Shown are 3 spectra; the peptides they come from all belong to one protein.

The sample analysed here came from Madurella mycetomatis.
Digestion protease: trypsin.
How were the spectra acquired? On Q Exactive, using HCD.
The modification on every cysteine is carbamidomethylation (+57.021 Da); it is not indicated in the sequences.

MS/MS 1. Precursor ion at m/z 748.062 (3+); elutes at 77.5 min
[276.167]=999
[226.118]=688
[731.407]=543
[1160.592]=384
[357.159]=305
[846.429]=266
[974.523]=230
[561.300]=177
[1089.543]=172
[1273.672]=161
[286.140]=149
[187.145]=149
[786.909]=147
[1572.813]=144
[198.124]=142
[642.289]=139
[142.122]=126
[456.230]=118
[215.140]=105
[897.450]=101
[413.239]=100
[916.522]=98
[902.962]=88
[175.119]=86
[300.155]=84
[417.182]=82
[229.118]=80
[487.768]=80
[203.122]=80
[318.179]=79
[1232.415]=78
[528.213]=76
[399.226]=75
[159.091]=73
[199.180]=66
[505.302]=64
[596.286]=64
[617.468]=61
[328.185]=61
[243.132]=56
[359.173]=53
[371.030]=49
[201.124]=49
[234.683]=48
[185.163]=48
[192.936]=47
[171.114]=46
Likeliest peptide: ITPQMVADLLADKDGLGLDTR
How sure: 99%
Not ruled out: none close
Peak annotations: 276.167 y2+, 226.118 internal-PQ, 731.407 y7+, 1160.592 y11+, 357.159 internal-PQM, 846.429 y8+, 974.523 y9+, 561.300 y5+, 1089.543 y10+, 1273.672 y12+, 286.140 internal-VAD, 187.145 a2+, 786.909 y15++, 1572.813 y15+, 198.124 internal-PQ-CO, 642.289 internal-PQMVAD, 456.230 internal-PQMV, 215.140 b2+, 413.239 internal-ADLL, 175.119 y1+, 300.155 internal-ADL, 417.182 internal-MVAD, 229.118 internal-DL, 487.768 y9++, 399.226 internal-VADL, 359.173 internal-QMV, 201.124 internal-DL-CO, 171.114 internal-VA

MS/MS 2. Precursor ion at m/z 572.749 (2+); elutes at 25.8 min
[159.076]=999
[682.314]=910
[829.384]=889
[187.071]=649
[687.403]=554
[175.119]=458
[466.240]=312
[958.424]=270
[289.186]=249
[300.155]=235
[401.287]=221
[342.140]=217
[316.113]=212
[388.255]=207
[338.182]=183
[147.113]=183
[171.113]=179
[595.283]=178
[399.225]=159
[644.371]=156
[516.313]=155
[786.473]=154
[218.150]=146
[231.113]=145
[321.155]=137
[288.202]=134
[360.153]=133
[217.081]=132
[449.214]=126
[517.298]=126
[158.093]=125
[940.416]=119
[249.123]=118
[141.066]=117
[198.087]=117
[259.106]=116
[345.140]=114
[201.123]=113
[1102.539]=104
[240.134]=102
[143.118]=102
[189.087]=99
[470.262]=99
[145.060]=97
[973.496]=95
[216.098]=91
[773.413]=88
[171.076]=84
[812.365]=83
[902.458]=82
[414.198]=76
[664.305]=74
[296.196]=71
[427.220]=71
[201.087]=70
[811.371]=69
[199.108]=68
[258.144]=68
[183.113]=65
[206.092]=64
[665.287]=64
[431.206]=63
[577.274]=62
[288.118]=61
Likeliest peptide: DAEFSEQYR
How sure: 99%
Not ruled out: none close
Peak annotations: 159.076 a2+, 682.314 y5+, 829.384 y6+, 187.071 b2+, 175.119 y1+, 466.240 y3+, 958.424 y7+, 316.113 b3+, 338.182 y2+, 595.283 y4+, 321.155 y2-NH3+, 217.081 internal-SE, 449.214 y3-NH3+, 158.093 y1-NH3+, 940.416 y7-H2O+, 345.140 internal-SEQ, 189.087 internal-SE-CO, 664.305 y5-H2O+, 201.087 internal-AE, 811.371 y6-H2O+, 665.287 y5-NH3+, 577.274 y4-H2O+, 288.118 a3+
Further peaks fit a co-eluting peptide: SGNTVGLEVAAK, 2+, precursor 573.31. Ions: 145.060 b2+, 147.113 y1+, 218.150 y2+, 259.106 b3+, 289.186 y3+, 360.153 b4+, 388.255 y4+, 517.298 y5+, 687.403 y7+, 786.473 y8+

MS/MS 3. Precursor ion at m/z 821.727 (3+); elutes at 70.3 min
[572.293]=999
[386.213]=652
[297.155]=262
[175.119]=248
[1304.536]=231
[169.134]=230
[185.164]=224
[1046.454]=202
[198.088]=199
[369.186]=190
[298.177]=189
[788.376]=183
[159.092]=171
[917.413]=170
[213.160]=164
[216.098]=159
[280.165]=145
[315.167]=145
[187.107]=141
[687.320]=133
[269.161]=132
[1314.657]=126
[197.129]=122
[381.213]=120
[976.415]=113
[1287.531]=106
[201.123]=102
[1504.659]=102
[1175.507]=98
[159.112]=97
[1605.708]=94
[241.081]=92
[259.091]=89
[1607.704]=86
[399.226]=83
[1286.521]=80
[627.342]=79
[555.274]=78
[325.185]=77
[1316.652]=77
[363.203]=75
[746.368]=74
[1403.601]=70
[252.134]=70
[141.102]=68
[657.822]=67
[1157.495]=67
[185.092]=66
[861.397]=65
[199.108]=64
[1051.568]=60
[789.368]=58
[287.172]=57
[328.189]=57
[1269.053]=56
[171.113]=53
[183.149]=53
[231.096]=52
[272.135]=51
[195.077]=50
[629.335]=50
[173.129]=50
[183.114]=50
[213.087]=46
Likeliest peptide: GASVVFTPVTTVEEEETDWPNR
How sure: 99%
Not ruled out: none close
Peak annotations: 572.293 y4+, 386.213 y3+, 297.155 b4-H2O+, 175.119 y1+, 1304.536 y10+, 169.134 internal-PV-CO, 1046.454 y8+, 198.088 b3-H2O+, 369.186 y3-NH3+, 298.177 internal-TPV, 788.376 y6+, 159.092 immonium W, 917.413 y7+, 216.098 b3+, 280.165 internal-TPV-H2O, 315.167 b4+, 187.107 internal-SV, 687.320 y5+, 197.129 internal-PV, 1287.531 y10-H2O+ isotope, 201.123 internal-VT, 1504.659 y12+, 1175.507 y9+, 159.112 internal-SV-CO, 1605.708 y13+, 241.081 internal-EE-H2O, 259.091 internal-EE, 399.226 internal-TPVT, 1286.521 y10-H2O+, 555.274 y4-NH3+, 1403.601 y11+, 1157.495 y9-H2O+, 199.108 internal-TP, 287.172 a4+, 171.113 internal-TP-CO, 231.096 internal-ET, 272.135 y2-NH3+, 173.129 internal-VT-CO, 183.114 internal-VT-H2O, 213.087 internal-ET-H2O

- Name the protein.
  ATP-dependent 6-phosphofructokinase (MMYC01_206526, A0A175VSN8).

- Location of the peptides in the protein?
  ITPQMVADLLADKDGLGLDTR (328-348), DAEFSEQYR (431-439), GASVVFTPVTTVEEEETDWPNR (784-805).

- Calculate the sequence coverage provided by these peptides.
  The peptides include 52 of the 850 residues of the protein (6%).